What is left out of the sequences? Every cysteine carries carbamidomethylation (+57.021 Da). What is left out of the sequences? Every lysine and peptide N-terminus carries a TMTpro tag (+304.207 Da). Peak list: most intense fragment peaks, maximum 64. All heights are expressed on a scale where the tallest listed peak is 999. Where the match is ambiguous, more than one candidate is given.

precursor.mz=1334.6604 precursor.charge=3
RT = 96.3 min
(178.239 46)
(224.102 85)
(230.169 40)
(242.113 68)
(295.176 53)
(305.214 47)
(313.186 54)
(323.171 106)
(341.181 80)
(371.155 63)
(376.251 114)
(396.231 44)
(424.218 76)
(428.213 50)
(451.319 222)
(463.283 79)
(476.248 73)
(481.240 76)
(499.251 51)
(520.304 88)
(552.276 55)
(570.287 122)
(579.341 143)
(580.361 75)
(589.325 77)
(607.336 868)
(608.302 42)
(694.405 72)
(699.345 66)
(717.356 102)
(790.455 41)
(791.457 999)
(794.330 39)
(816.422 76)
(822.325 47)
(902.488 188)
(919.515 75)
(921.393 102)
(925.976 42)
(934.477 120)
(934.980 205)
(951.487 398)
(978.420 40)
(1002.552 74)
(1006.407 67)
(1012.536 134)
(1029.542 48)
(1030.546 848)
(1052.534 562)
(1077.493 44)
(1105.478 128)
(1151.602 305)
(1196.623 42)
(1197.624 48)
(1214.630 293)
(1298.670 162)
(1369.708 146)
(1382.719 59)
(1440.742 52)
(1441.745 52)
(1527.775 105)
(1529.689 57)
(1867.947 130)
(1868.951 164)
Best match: ASGSPPTQPSPASDSGSGYVPGSVSAAFVTCPNEK
Confidence: 99%
PTMs: only the fixed ones
Molecular formula: C160[13C]14H271N41[15N]4O60S
Theoretical neutral mass: 4000.9610 Da
Error: -0.4 ppm
Protein match: Protein CutA (CUTA, O60888)
Position in protein: 45-79
Termini: one end was not made by the enzyme
Order not shown by the fragments: P5-T7, P9-S10, P11-A12, S13-V20, P21-V24
Matched peaks:
y4: 791.457
b4: 607.336
b8: 1030.546
y6: 1052.534
y5: 951.487
y7: 1151.602
b10: 1214.630
y1: 451.319
y15^2+ M+1: 934.980
b7: 902.488
y15 M+1: 1868.951
y8: 1298.670
y9: 1369.708
a4: 579.341
b8-H2O: 1012.536
y15: 1867.947
y15^2+: 934.477
b1: 376.251
y11: 1527.775
b3: 520.304
internal GSP-H2O: 224.102
internal VPGS: 341.181
b2: 463.283
b4-H2O: 589.325
internal PPTQ: 424.218
y2: 580.361
a8: 1002.552
y5^2+: 476.248
y3: 694.405
internal GSP: 242.113
internal PASD: 371.155
b12: 1382.719
y10 M+1: 1441.745
y10: 1440.742
internal PGSVSA: 499.251
internal PGSVS: 428.213
b10-H2O M+1: 1197.624
intact tag: 305.214
y4^2+: 396.231
b10-H2O: 1196.623
internal PPTQPS: 608.302

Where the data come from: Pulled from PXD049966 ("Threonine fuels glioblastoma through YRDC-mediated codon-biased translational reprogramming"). Species: Homo sapiens. Conditions of this sample: strain: GSC456; material: glioblastoma stem cells; health: glioblastoma; fraction: 04. Proteins were subjected to digestion with trypsin. Note that the data were acquired on Orbitrap Fusion Lumos with HCD fragmentation.